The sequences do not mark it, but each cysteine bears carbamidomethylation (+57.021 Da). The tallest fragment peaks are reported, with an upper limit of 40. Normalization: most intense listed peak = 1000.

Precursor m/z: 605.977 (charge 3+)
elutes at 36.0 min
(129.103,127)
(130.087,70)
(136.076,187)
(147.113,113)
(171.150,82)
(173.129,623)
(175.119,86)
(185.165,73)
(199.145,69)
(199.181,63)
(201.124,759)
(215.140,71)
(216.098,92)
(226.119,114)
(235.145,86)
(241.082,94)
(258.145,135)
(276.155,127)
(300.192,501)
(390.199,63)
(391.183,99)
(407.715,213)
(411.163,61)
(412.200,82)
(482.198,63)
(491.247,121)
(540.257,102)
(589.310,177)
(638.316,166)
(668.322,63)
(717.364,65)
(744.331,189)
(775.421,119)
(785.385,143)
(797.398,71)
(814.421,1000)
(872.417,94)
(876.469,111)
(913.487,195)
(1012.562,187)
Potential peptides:
1. VYSAHDAPVTGLTIDEK (prob. 0.90)
Mods: none; Formula: C80H126N20O28; Share of listed intensity explained: 21%; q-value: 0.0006; Observed mass: 1814.909 Da; Residues the ladder does not order: V1-A7, P8-V9, G11-I14
Interpreted peaks: y1-H2O at 129.103 | y1-NH3 at 130.087 | imm. Y at 136.076 | y1 at 147.113 | a2 at 235.145 | y2-H2O at 258.145 | y2 at 276.155 | y3 at 391.183 | b5-H2O at 540.257 | b7 at 744.331 | y7 at 775.421 | y8 at 876.469

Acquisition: For digestion, trypsin was used. Fragmentation was carried out by HCD.